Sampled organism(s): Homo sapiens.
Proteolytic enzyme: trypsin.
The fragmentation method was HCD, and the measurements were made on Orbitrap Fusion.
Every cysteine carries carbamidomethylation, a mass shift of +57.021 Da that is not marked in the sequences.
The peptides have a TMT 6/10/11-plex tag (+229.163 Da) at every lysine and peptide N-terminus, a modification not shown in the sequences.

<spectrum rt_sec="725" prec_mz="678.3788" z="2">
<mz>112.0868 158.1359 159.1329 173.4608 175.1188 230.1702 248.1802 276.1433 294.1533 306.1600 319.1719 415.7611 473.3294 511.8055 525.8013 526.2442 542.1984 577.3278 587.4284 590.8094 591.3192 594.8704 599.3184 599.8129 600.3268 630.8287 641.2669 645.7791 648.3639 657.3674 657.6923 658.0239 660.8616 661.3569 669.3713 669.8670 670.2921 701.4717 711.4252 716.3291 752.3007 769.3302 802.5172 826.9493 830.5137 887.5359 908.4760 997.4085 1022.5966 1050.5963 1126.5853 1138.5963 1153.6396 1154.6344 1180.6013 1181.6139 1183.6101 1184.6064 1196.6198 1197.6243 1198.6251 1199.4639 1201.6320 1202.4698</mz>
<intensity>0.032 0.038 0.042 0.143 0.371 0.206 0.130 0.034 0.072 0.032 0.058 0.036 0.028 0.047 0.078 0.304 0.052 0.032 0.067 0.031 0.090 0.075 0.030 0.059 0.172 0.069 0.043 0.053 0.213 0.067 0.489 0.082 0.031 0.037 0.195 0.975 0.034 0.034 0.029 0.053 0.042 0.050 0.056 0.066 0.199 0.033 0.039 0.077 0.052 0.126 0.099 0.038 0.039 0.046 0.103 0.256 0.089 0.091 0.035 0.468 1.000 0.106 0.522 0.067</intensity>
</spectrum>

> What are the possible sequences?
#1 KNEGYMR (confidence 0.99)

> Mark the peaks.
{"175.1188": "y1+", "306.1600": "y2+", "526.2442": "y4+", "769.3302": "y6+", "587.4284": "b1+", "701.4717": "b2+", "830.5137": "b3+", "887.5359": "b4+", "1050.5963": "b5+", "525.8013": "b5++", "591.3192": "b6++", "752.3007": "y6-NH3+", "802.5172": "a3+", "1022.5966": "a5+", "669.3713": "precursor-H2O++", "669.8670": "precursor-NH3++", "112.0868": "imm(R-NH3)", "230.1702": "tag ion"}